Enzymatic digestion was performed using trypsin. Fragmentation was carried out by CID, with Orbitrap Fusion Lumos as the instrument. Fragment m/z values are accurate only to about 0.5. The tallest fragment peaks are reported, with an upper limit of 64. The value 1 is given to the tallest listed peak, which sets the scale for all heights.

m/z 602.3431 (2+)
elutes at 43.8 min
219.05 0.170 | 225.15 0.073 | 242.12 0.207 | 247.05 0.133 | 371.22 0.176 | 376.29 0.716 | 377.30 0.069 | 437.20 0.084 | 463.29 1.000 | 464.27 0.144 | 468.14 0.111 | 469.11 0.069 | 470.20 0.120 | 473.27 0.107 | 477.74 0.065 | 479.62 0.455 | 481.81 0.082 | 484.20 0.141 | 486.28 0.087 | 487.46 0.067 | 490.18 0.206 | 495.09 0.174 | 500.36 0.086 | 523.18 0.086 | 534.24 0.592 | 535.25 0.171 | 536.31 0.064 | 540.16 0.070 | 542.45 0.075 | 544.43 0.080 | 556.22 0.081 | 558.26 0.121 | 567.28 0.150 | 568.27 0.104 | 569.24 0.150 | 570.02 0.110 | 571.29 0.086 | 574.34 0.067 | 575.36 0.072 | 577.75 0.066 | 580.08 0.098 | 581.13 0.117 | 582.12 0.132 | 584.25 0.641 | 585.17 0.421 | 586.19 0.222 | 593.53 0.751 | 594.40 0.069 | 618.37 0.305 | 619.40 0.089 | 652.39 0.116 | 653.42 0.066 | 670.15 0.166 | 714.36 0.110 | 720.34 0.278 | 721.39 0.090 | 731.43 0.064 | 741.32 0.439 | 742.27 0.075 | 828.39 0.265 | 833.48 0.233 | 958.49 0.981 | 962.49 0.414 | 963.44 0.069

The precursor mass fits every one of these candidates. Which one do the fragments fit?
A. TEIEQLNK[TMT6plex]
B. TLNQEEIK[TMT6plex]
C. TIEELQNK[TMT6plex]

The answer is TIEELQNK[TMT6plex], option C.

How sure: confident, 98%
Annotated peaks: y1 (376.29), y1 M+1 (377.30), b4 or y2-NH3 (473.27), y2 (490.18), a5 (558.26), parent-H2O(2+) (593.53), y3 (618.37), y3 M+1 (619.40), b6 (714.36), y4 (731.43), b7 (828.39)